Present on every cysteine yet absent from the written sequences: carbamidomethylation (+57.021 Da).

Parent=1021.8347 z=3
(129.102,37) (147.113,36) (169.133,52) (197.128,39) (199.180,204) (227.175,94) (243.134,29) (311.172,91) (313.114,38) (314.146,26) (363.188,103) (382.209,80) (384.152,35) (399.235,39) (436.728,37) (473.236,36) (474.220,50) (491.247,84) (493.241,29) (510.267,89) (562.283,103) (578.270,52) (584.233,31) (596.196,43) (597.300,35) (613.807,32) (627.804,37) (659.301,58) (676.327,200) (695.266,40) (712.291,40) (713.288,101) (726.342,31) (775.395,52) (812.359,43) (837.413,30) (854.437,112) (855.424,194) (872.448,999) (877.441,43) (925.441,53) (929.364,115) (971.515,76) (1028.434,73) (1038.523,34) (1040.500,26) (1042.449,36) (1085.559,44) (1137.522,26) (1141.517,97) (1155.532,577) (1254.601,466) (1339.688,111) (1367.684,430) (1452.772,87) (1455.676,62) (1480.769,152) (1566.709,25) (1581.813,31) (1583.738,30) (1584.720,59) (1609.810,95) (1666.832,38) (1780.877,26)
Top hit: IITDYRDYDVLIEGNTD[Dehydrated]NVPVNAQSEK (confidence 55%) or IITDYRDYDVLIEGNT[Dehydrated]DNVPVNAQSEK (confidence 30%)
These differ only in where the modification sits.
Fragment assignments, assuming the first:
(129.102,37)[y1-H2O] (147.113,36)[y1] (169.133,52)[int VP-CO] (197.128,39)[int VP] (199.180,204)[a2] (227.175,94)[b2] (243.134,29)[int IE] (311.172,91)[int NVP] (313.114,38)[int NTD[Dehydrated]] (314.146,26)[int NAQ] (363.188,103)[y3] (382.209,80)[int PVNA] (384.152,35)[?] (399.235,39)[?] (436.728,37)[y8++] (473.236,36)[y4-H2O] (474.220,50)[y4-NH3] (491.247,84)[y4] (493.241,29)[?] (510.267,89)[int PVNAQ] (562.283,103)[y5] (578.270,52)[b9++] (584.233,31)[?] (596.196,43)[?] (597.300,35)[int PVNAQS] (613.807,32)[?] (627.804,37)[b10++] (659.301,58)[y6-NH3] (676.327,200)[y6] (695.266,40)[?] (712.291,40)[?] (713.288,101)[?] (726.342,31)[?] (775.395,52)[y7] (812.359,43)[?] (837.413,30)[?] (854.437,112)[y8-H2O] (855.424,194)[y8-NH3] (872.448,999)[y8] (877.441,43)[b7] (925.441,53)[?] (929.364,115)[?] (971.515,76)[y9] (1028.434,73)[?] (1038.523,34)[?] (1040.500,26)[b8] (1042.449,36)[?] (1085.559,44)[y10] (1137.522,26)[b9-H2O] (1141.517,97)[?] (1155.532,577)[b9] (1254.601,466)[b10] (1339.688,111)[a11] (1367.684,430)[b11] (1452.772,87)[a12] (1455.676,62)[?] (1480.769,152)[b12] (1566.709,25)[y15-NH3] (1581.813,31)[a13] (1583.738,30)[y15] (1584.720,59)[?] (1609.810,95)[b13] (1666.832,38)[b14] (1780.877,26)[b15]

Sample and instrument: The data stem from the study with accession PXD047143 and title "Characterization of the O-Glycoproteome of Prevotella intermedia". Biological source: Prevotella intermedia ATCC 25611 = DSM 20706. Experimental condition: strain: ATCC 25611. The protease used was trypsin. Data acquired on Orbitrap Fusion Lumos.